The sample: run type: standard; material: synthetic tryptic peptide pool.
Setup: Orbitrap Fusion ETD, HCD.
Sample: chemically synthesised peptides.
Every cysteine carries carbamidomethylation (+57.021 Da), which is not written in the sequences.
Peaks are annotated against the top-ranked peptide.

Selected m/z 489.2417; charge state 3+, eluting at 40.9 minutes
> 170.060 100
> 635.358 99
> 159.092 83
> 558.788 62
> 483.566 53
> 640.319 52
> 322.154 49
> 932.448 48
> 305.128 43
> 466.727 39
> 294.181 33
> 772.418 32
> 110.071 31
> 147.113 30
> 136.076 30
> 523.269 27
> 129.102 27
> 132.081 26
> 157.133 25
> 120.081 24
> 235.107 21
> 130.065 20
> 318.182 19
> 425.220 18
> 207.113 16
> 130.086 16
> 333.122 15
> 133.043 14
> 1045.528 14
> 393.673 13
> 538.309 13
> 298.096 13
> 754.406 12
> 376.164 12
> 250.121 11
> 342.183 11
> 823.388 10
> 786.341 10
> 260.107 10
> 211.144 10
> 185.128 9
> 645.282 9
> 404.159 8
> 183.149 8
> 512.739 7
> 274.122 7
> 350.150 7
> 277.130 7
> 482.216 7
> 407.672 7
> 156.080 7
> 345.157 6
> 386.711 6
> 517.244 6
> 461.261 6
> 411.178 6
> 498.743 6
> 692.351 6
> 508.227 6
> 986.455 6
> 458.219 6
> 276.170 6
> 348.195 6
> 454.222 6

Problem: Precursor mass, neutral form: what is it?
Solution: That works out to 1464.703 Da: (m/z − 1.00728) × 3.

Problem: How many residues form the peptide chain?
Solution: It contains 11 residues.

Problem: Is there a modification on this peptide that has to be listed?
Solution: No modifications to list.

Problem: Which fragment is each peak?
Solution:
147.11	y(1) +K
294.18	y(2) +F
425.22	y(3) +M
538.31	y(4) +L
635.36	y(5) +P
318.18	y(5)^2
772.42	y(6) +H
386.71	y(6)^2
932.45	y(7) +C
466.73	y(7)^2
1045.53	y(8) +I
523.27	y(8)^2
558.79	y(9)^2 +A
640.32	y(10)^2 +Y
350.15	b(2) +WY
129.10	y(1)-H2O
130.09	y(1)-NH3
276.17	y(2)-H2O
458.22	y(7)-NH3^2
322.15	a(2)
483.57	parent-NH3^3
157.13	int(AI-CO)
183.15	int(PL-CO)
185.13	int(AI)
207.11	int(YA-CO)
211.14	int(PL)
235.11	int(YA)
274.12	int(IC)
298.10	int(CH)
342.18	int(PLM)
345.16	int(AIC)
348.20	int(YAI)
411.18	int(ICH)
482.22	int(AICH)
508.23	int(YAIC)
110.07	immonium H
120.08	immonium F
133.04	immonium C(cam)
136.08	immonium Y
159.09	immonium W

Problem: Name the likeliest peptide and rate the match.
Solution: WYAICHPLMFK [99%]

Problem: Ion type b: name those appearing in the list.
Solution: b2.

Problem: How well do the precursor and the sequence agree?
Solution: The deviation from the calculated m/z of 489.2422 is -0.9 ppm.

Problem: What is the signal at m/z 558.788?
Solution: Peak at m/z 558.788, assigned y(9)^2: the last 9 residues (AICHPLMFK), charge 2+.

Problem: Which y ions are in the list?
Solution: y1, y2, y3, y4, y5, y6, y7, y8, y9 and y10.